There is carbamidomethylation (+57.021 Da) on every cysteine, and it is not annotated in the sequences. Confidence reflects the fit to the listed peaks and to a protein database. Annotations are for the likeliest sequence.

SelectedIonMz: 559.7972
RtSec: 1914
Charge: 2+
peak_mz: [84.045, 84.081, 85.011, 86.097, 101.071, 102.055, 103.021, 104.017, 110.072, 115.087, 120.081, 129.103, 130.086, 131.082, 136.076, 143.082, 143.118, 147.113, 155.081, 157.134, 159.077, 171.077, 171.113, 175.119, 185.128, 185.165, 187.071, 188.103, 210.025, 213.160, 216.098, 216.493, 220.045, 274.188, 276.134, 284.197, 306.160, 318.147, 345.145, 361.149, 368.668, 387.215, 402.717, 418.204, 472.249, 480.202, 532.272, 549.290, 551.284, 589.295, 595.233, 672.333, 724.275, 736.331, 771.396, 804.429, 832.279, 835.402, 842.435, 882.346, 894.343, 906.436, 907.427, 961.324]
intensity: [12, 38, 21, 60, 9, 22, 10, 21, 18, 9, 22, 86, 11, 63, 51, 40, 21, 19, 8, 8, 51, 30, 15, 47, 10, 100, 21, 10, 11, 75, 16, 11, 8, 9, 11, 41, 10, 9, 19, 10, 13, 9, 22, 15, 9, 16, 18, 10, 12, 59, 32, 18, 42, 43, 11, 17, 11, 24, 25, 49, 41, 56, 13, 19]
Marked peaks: y1 at 147.11 | y6 at 532.27 | y7 at 589.30 | y8 at 736.33 | y8 2+ at 368.67 | y9 at 835.40 | y9 2+ at 418.20 | y10 at 906.44 | b2 at 213.16 | b3 at 284.20 | y1-H2O at 129.10 | y1-NH3 at 130.09 | y8-CH4SO at 672.33 | y9-CH4SO at 771.40 | y10-CH4SO at 842.44 | a2 at 185.17 | precursor-NH3 2+ at 551.28 | internal AVM[Oxidation] at 318.15 | imm(K-NH3) at 84.08 | imm(L/I) at 86.10
Plausible peptides: {"VLAVM[Oxidation]GPSGSGK": "99%"}
Modified residues: oxidation on M5
Chemical formula: C47H83N13O16S
Explained intensity: 44%
Backbone bonds with an ion: 6 of 11
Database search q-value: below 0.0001
From protein: White-brown-complex ABC transporter family (Partial) (Esi_0030_0093, D8LKI7)
Position in protein: 58-69
Observed mass: 1117.580 Da
Stretches of unproven order: V1-L2, P7-G11

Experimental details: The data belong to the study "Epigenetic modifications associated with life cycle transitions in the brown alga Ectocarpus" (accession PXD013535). The sample material stems from Ectocarpus siliculosus. Recorded for this sample: strain: Ec32; material: histones from isolated nuclei; extract: acid-extracted histones, SDS-PAGE gel band, protease digest. For digestion, trypsin was used. Measured on Q Exactive HF-X (HCD).